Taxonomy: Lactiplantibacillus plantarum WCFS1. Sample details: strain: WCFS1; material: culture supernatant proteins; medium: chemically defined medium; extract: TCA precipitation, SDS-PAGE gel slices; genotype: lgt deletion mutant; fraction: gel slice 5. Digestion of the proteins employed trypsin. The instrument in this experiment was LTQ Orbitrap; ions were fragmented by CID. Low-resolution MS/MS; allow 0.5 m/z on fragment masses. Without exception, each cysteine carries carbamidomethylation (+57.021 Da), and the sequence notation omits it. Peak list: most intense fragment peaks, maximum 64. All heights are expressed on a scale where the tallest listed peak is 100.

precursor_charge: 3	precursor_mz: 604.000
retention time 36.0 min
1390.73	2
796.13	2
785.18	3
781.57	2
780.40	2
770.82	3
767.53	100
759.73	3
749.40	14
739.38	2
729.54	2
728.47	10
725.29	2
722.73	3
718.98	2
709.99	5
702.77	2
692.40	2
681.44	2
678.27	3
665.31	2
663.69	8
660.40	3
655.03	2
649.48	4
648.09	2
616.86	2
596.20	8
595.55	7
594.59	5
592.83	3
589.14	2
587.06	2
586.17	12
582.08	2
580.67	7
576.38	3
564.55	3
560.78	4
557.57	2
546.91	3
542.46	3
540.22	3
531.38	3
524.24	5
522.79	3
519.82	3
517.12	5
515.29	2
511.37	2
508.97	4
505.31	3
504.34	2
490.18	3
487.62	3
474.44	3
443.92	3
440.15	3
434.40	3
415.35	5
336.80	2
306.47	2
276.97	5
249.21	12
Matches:
  YIN(deam)GKADQGIGAIFITK | 95%
Molecular formula: C83H132N20O25
Monoisotopic mass: 1808.9673 Da
Matched intensity: 49%
Backbone bonds with an ion: 7 of 16
Source protein: FAD:protein FMN transferase (apbE1, F9UMN9)
Species: Lactiplantibacillus plantarum
Peak identities: y15^2 at 767.53; y7 at 749.40; b12-H2O^2 at 586.17; a2 at 249.21; b12^2 at 595.55; y10^2 at 524.24; y14^2 at 709.99; b10^2 at 531.38; y13^2 at 681.44; y6 at 692.40